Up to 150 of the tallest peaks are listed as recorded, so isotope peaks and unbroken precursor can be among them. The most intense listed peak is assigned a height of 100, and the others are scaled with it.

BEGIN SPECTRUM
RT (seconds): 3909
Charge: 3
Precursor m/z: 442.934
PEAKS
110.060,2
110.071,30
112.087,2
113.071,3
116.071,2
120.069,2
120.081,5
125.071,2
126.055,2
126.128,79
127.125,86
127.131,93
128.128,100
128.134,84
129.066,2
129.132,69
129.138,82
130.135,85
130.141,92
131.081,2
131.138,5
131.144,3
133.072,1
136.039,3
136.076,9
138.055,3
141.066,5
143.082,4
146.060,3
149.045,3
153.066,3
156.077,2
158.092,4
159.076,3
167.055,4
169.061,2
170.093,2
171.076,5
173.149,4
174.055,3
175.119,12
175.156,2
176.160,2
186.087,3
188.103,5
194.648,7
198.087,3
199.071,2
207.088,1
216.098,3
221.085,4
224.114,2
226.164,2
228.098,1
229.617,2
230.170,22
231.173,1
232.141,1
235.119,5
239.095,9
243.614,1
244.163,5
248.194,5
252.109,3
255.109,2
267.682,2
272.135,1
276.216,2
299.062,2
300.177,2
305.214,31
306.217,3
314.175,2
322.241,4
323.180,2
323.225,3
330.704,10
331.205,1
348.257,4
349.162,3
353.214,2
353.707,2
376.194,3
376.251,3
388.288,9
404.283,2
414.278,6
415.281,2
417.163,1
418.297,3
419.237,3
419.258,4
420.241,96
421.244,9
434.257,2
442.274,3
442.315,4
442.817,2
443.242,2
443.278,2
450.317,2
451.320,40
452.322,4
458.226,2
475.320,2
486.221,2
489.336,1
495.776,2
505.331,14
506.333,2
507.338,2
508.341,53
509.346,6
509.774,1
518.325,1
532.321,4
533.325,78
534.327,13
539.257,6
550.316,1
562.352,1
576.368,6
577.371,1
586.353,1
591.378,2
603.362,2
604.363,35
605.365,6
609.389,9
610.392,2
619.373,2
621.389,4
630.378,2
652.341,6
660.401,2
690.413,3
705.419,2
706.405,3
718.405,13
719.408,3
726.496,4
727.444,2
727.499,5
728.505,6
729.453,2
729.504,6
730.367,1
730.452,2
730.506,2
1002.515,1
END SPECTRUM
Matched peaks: tag reporter at 126.128, tag reporter at 127.125, tag reporter at 127.131, tag reporter at 128.128, tag reporter at 128.134, tag reporter at 129.132, tag reporter at 129.138, tag reporter at 130.135, tag reporter at 130.141, internal TG-CO at 131.081, tag reporter at 131.138, tag reporter at 131.144, internal TG-H2O at 141.066, internal AN-CO at 158.092, internal TG at 159.076, internal AN at 186.087, internal NT-CO at 188.103, internal NT-H2O at 198.087, internal NT at 216.098, y1(2+) at 226.164, intact tag at 305.214, intact tag+i at 306.217, y4-H2O(2+) at 353.214, y4-NH3(2+) at 353.707, b1 at 420.241, b1+i at 421.244, y1 at 451.320, y1+i at 452.322, a2 at 505.331, a2+i at 506.333, y2 at 508.341, y2+i at 509.346, b2 at 533.325, b2+i at 534.327, a3 at 576.368, a3+i at 577.371, b3-H2O at 586.353, y3-H2O at 591.378, b3 at 604.363, b3+i at 605.365, y3 at 609.389, y3+i at 610.392, a4 at 690.413, y4-H2O at 705.419, y4-NH3 at 706.405, b4 at 718.405, b4+i at 719.408
Proposed peptide: [+304.2071]-DLANTGK[+304.2071] [95%]
Elemental formula: C45[13C]14H101N11[15N]4O18
Explained intensity: 78%
Bonds covered: 6 of 6
From protein: Kinectin (KTN1, Q86UP2)
Observed mass: 1325.780 Da
Residues the ladder does not order: none

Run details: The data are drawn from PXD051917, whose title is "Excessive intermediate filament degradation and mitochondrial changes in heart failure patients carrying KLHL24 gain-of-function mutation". The biological source of the sample is Homo sapiens. enzyme=trypsin. These are HCD spectra acquired on Orbitrap Exploris 480.